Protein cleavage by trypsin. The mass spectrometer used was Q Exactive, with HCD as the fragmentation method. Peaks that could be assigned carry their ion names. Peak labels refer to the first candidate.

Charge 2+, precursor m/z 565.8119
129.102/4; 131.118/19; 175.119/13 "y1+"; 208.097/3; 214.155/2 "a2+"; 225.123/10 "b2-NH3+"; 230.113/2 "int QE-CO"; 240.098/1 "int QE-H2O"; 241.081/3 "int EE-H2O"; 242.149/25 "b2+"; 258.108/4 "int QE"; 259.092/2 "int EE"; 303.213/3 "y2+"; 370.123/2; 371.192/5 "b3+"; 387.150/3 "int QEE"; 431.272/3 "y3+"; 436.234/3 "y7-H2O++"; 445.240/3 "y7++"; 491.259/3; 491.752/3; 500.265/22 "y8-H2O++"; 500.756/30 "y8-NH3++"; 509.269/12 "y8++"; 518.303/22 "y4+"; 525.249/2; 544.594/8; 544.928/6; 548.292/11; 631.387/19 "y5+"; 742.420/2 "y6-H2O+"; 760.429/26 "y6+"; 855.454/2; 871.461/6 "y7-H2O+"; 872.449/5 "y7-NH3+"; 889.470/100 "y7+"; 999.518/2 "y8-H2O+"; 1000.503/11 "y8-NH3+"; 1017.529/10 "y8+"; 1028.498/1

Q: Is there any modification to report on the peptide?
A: No reportable modification.

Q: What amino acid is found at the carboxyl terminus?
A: It is arginine (R).

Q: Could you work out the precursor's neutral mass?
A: Multiplying (m/z − 1.00728) by 2 gives a neutral mass of 1129.609 Da.

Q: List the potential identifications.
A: IQEEISQKR
Confidence: near certain, 99%

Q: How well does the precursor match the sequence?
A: The m/z calculates to 565.8118, so the error is +0.1 ppm.

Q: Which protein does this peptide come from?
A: Palmdelphin (PALMD, Q9NP74), residues 20 to 28.

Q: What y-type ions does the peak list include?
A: y1, y2, y3, y4, y5, y6, y7 and y8.

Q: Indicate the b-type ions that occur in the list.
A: b2 and b3.